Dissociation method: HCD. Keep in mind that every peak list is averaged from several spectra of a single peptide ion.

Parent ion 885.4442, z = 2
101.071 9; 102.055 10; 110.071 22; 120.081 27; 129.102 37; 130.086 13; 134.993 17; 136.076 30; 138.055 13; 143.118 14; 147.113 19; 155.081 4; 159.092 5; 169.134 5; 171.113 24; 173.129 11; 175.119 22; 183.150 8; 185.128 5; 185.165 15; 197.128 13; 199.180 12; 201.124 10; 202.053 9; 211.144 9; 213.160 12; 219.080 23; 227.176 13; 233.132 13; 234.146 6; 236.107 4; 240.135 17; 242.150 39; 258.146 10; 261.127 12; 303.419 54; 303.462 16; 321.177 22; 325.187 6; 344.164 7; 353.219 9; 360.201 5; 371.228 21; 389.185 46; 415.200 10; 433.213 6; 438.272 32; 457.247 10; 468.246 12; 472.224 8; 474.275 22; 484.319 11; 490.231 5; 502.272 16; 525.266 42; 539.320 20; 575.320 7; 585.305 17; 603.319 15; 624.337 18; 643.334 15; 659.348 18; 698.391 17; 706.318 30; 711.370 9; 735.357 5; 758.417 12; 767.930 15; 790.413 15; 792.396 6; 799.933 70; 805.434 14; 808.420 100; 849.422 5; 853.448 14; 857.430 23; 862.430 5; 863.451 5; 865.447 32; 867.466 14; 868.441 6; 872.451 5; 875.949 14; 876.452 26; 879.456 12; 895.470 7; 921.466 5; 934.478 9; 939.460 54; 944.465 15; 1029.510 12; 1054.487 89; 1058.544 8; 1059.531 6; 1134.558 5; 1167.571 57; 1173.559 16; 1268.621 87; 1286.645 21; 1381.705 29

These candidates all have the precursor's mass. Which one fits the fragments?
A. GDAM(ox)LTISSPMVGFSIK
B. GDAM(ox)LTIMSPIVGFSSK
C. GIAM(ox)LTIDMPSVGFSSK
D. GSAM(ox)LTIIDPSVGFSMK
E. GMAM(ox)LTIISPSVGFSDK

Choice C, GIAM(ox)LTIDMPSVGFSSK. Tally of matched b and y ions: 1 for A, 6 for B, 19 for C, 1 for D and 3 for E.

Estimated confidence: 99%
Interpreted peaks:
* 120.08 = imm. F
* 129.10 = y1-H2O
* 130.09 = y1-NH3
* 143.12 = a2
* 147.11 = y1
* 171.11 = b2
* 185.13 = internal-IA
* 219.08 = internal-AM(ox)
* 233.13 = internal-M(ox)L-CO
* 234.15 = y2
* 242.15 = b3
* 261.13 = internal-M(ox)L
* 321.18 = y3
* 325.19 = b4-CH4SO
* 389.19 = b4
* 415.20 = internal-MPSV
* 433.21 = internal-AM(ox)LT
* 438.27 = b5-CH4SO
* 468.25 = y4
* 474.28 = a5
* 502.27 = b5
* 525.27 = y5
* 539.32 = b6-CH4SO
* 575.32 = a6
* 585.31 = b6-H2O
* 603.32 = b6
* 624.34 = y6
* 698.39 = b7-H2O
* 711.37 = y7
* 790.41 = y8-H2O
* 808.42 = y8
* 853.45 = p-CH4SO(2+)
* 939.46 = y9
* 944.47 = b9-H2O
* 1054.49 = y10
* 1059.53 = b10
* 1167.57 = y11
* 1268.62 = y12
* 1381.71 = y13